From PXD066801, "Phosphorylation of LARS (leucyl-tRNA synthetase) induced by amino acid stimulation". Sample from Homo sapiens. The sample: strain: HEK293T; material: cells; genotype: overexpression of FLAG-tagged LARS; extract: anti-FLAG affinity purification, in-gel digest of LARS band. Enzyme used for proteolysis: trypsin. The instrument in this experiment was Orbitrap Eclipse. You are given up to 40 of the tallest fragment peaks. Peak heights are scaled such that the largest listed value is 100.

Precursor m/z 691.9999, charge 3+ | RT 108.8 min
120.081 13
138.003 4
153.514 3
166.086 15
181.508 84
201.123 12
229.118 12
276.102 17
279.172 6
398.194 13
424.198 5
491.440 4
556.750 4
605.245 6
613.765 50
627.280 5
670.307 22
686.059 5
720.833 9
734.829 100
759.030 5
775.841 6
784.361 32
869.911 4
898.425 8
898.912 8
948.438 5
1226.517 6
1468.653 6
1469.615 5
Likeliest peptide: NTHATTHNAYDLEVIDIF
Assignment confidence: 0.90
Mods: none
Formula: C92H136N24O31
Monoisotopic mass: 2072.9803 Da
Error: -1.2 ppm
Explained intensity: 64%
Cleavages seen: 8 of 17
From protein: Poly [ADP-ribose] polymerase 1 (PARP1, P09874)
Position in protein: 820-837
Peptide ends: one end was not made by the enzyme
Stretches of unproven order: N1-A4, T5-A9, Y10-D11, I15-D16
Assignments: 120.081 [Imm-F], 166.086 [y1], 201.123 [internal DL-CO], 229.118 [internal DL], 279.172 [y2], 424.198 [b4], 605.245 [b11-NH3²⁺], 613.765 [b11²⁺], 670.307 [b12²⁺], 734.829 [b13²⁺], 775.841 [b14-NH3²⁺], 784.361 [b14²⁺], 898.425 [b16²⁺], 948.438 [b9], 1226.517 [b11], 1468.653 [b13]